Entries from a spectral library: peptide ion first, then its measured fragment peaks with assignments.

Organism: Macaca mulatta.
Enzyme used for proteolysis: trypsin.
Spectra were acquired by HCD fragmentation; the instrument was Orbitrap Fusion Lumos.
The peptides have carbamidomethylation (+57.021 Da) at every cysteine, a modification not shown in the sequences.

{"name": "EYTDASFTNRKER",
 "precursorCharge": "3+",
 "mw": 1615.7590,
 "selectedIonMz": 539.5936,
 "peaks": [[136.08, 193, "immonium Y"], [147.08, 36], [148.85, 32], [171.08, 45], [175.07, 36], [175.12, 138, "y1"], [178.20, 48], [178.22, 218], [186.09, 81], [189.09, 78, "internal TD-CO"], [212.14, 43], [214.37, 33], [217.08, 92, "internal TD"], [220.10, 48], [232.17, 32], [235.12, 48], [241.31, 35], [247.11, 383], [265.12, 422, "a2"], [272.17, 77], [275.10, 69, "b2-H2O"], [293.11, 72, "b2"], [298.10, 42], [330.15, 47], [350.17, 56], [358.14, 61], [373.22, 87], [376.15, 130, "b3-H2O"], [402.23, 82, "y6++"], [418.27, 79], [436.22, 45], [442.23, 58, "y11+++"], [473.17, 99], [475.76, 149, "y7++"], [501.27, 53], [512.31, 52], [519.28, 557, "y8++"], [521.58, 99], [522.25, 74], [527.59, 188], [533.59, 94, "p-H2O+++"], [544.21, 47], [546.29, 47], [554.80, 870, "y9++"], [572.35, 66], [603.80, 64, "y10-NH3++"], [604.30, 52], [612.31, 830, "y10++"], [639.26, 38], [640.83, 47], [653.82, 63], [654.33, 96], [659.36, 71], [662.84, 999, "y11++"], [719.34, 103], [744.37, 74, "y12++"], [835.52, 133], [893.48, 47], [904.43, 148]]}
Posterior probability: 99%

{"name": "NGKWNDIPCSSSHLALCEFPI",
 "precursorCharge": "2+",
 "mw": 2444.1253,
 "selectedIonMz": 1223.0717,
 "peaks": [[178.21, 609], [186.12, 129, "internal GK"], [196.11, 99], [229.16, 911, "y2"], [282.16, 161, "b3-H2O"], [283.14, 329, "b3-NH3"], [290.08, 133, "internal CE"], [300.17, 233, "b3"], [376.22, 209, "y3"], [416.16, 125, "internal WND"], [437.15, 245, "internal CEF"], [486.25, 339, "b4"], [529.24, 135, "internal WNDI"], [583.26, 132, "b5-NH3"], [600.29, 169, "b5"], [656.24, 184, "internal PCSSSH"], [658.34, 102], [698.29, 132, "b6-NH3"], [714.36, 136], [715.32, 387, "b6"], [724.34, 119], [742.34, 126, "b13++"], [769.33, 362], [783.38, 121], [795.36, 110], [800.40, 112, "a7"], [811.37, 373, "b7-NH3"], [828.40, 844, "b7"], [834.37, 117, "b15++"], [840.37, 282], [891.43, 113], [925.45, 170, "b8"], [953.45, 431], [971.46, 125, "y17-H2O++"], [1027.45, 114], [1035.46, 157, "b18++"], [1036.45, 108], [1052.46, 107], [1086.49, 154], [1086.97, 100], [1091.97, 95], [1094.99, 124], [1095.49, 229], [1099.56, 100, "y9"], [1100.49, 95, "b19-NH3++"], [1100.98, 117], [1108.99, 191, "b19++"], [1109.50, 370, "b19++ isotope"], [1113.48, 183], [1182.54, 100], [1214.56, 124, "p-NH3++"], [1242.52, 404, "b11-NH3"], [1361.61, 192], [1389.59, 826], [1483.63, 103, "b13"], [1596.74, 139, "b14"], [1617.74, 886, "y14"], [1618.74, 999, "y14 isotope"], [1667.74, 146, "b15"], [1668.77, 126], [1731.80, 151], [1732.77, 106], [1780.87, 126, "b16"], [1846.86, 117]]}
Posterior probability: 99%

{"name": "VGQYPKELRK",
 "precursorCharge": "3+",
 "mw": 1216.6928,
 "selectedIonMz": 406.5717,
 "peaks": [[120.08, 116], [129.10, 605, "a2"], [129.85, 61], [130.09, 70, "y1-NH3"], [132.65, 48], [136.08, 397, "immonium Y"], [147.11, 136, "y1"], [159.11, 298], [166.06, 131], [169.06, 203], [175.12, 323], [178.13, 80], [178.20, 450], [178.22, 464], [186.09, 654, "internal GQ"], [187.11, 100], [207.12, 78], [219.18, 70], [223.16, 130], [226.15, 78, "internal PK"], [234.12, 135], [244.17, 235], [246.15, 153], [251.15, 312], [264.14, 117], [288.20, 87], [298.10, 97], [303.21, 145, "y2"], [312.87, 123], [318.68, 162], [349.15, 106, "internal GQY"], [350.68, 333], [359.24, 102], [385.75, 359, "y6++"], [416.30, 131, "y3"], [450.22, 128], [467.28, 222, "y7++"], [495.77, 215], [499.30, 257], [545.35, 112, "y4"], [559.82, 723, "y9++"], [563.30, 299], [642.40, 190], [653.80, 91], [673.44, 149, "y5"], [770.49, 999, "y6"], [771.35, 117], [869.91, 80], [933.55, 368, "y7"]]}
Posterior probability: 99%

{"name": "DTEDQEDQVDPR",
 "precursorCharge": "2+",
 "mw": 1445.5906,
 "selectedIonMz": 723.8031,
 "peaks": [[126.05, 22], [129.10, 29], [136.08, 48], [138.05, 40], [144.07, 40], [166.06, 29], [175.12, 52, "y1"], [178.20, 68], [178.22, 124], [189.09, 108, "a2"], [195.09, 20], [199.07, 109, "b2-H2O"], [207.12, 30], [217.08, 79, "b2"], [217.11, 32], [221.10, 25], [227.07, 33], [235.12, 105], [244.09, 46, "internal DQ"], [247.13, 18], [248.11, 19], [249.10, 38], [255.14, 23, "y2-NH3"], [272.17, 999, "y2"], [275.13, 18], [298.10, 18], [314.14, 44], [328.11, 99, "b3-H2O"], [346.13, 26, "b3"], [354.17, 28], [355.12, 31, "internal EDQ-H2O"], [373.13, 46, "internal EDQ"], [380.23, 20], [387.20, 59, "y3"], [429.20, 19], [443.14, 19, "b4-H2O"], [460.17, 18], [461.15, 37, "b4"], [486.27, 23, "y4"], [538.26, 42], [566.26, 67], [571.20, 21, "b5-H2O"], [614.33, 79, "y5"], [663.29, 26], [700.24, 26, "b6-H2O"], [729.35, 109, "y6"], [733.36, 21], [781.88, 84], [840.35, 21], [858.40, 133, "y7"], [861.39, 23], [889.39, 70], [911.35, 22], [926.45, 37], [969.44, 36, "y8-NH3"], [986.46, 68, "y8"], [998.40, 25], [1038.40, 21], [1084.46, 22, "y9-NH3"], [1101.49, 103, "y9"], [1131.51, 20], [1183.54, 29], [1212.50, 20], [1230.52, 36, "y10"]]}
Posterior probability: 99%

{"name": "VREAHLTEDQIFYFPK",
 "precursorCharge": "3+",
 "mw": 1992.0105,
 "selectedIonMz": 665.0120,
 "peaks": [[178.21, 180], [178.23, 61], [226.16, 219, "y2-H2O"], [231.10, 49, "internal TE"], [244.09, 64, "internal DQ"], [244.17, 999, "y2"], [261.16, 39, "internal IF"], [283.16, 379], [297.16, 642, "b5++"], [311.14, 62, "internal FY"], [339.71, 88], [346.12, 51, "internal TED"], [353.70, 195, "b6++"], [385.22, 56, "b3"], [391.24, 268, "y3"], [395.22, 225, "b7-H2O++"], [404.23, 295, "b7++"], [456.26, 108, "b4"], [459.74, 126, "b8-H2O++"], [468.75, 157, "b8++"], [504.25, 40, "internal DQIF"], [517.26, 73, "b9-H2O++"], [526.26, 421, "b9++"], [534.78, 201], [554.30, 140, "y4"], [565.32, 116, "a5"], [576.29, 189, "b5-NH3"], [581.29, 122, "b10-H2O++"], [587.27, 69], [590.29, 764, "b10++"], [593.32, 974, "b5"], [593.42, 42], [595.33, 45], [632.83, 121], [637.82, 76, "b11-H2O++"], [638.33, 86, "b11-NH3++"], [646.83, 515, "b11++"], [659.01, 138, "p-H2O+++"], [659.34, 184, "p-NH3+++"], [678.40, 75, "a6"], [683.33, 41], [701.37, 348, "y5"], [706.40, 268, "b6"], [711.36, 76, "b12-H2O++"], [711.86, 92, "b12-NH3++"], [720.37, 304, "b12++"], [787.90, 43], [789.43, 40, "b7-H2O"], [792.90, 50, "b13-H2O++"], [801.90, 121, "b13++"], [807.45, 50, "b7"], [814.44, 160, "y6"], [925.48, 70, "y7-NH3"], [936.49, 53, "b8"], [942.51, 133, "y7"], [981.48, 41], [1051.52, 193, "b9"], [1057.53, 213, "y8"], [1179.58, 110, "b10"], [1186.57, 162, "y9"], [1287.62, 267, "y10"], [1292.66, 83, "b11"], [1400.71, 43, "y11"], [1439.73, 45, "b12"]]}
Posterior probability: 99%